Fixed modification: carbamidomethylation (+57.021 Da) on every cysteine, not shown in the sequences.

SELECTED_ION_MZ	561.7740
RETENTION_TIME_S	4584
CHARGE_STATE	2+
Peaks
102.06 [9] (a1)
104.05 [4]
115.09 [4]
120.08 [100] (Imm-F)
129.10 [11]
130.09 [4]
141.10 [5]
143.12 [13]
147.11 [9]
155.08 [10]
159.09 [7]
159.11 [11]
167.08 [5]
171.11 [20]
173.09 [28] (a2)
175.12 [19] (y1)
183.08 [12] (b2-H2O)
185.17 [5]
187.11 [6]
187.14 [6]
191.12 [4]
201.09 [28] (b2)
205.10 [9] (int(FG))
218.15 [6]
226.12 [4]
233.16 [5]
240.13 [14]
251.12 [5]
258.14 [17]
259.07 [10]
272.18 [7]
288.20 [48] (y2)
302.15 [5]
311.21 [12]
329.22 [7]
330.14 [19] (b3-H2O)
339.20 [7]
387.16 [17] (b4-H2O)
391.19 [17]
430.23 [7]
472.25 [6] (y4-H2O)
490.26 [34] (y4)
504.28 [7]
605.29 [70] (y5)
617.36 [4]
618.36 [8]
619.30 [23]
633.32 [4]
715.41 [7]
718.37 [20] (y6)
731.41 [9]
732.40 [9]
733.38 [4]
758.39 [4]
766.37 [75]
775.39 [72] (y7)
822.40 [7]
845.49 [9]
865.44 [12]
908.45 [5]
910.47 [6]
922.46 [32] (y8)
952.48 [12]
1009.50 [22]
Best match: EAFGIDSDIR
Est. probability: 99%
Formula: C48H75N13O18; Theoretical neutral mass: 1121.5353 Da; Share of listed intensity explained: 52%; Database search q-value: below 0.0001; Residues whose order the peaks leave open: E1-A2, S7-D8
Looks chimeric with: LGSVFEVTDR/2 at m/z 561.79, with b2 171.11, b3 258.14, y3 391.19, b5 504.28, y5 619.30, y6 766.37, y7 865.44, y8 952.48, y9 1009.50

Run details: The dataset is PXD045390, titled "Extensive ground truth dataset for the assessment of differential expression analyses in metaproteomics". Peptides were generated by digestion with trypsin. Precursors were fragmented using HCD; instrument: Orbitrap Exploris 480.